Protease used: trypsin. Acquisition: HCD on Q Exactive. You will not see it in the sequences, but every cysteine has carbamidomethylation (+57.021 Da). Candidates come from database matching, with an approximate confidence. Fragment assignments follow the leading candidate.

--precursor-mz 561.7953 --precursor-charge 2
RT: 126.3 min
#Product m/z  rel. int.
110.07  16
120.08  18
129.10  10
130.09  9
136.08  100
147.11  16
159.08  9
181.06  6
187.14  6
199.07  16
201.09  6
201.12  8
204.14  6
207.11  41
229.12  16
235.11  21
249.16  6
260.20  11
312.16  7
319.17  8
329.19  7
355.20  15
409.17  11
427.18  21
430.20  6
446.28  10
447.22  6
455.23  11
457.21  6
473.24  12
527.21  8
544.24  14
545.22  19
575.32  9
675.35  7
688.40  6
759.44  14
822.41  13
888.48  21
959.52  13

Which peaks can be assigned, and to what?
129.10 (y1-H2O+), 130.09 (y1-NH3+), 136.08 (Imm-Y), 147.11 (y1+), 201.09 (int(AE)), 207.11 (a2+), 235.11 (b2+), 260.20 (y2+), 446.28 (y3+), 575.32 (y4+), 688.40 (y5+), 759.44 (y6+), 888.48 (y7+), 959.52 (y8+)

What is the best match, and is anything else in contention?
YAEAIEWLK, probability 99%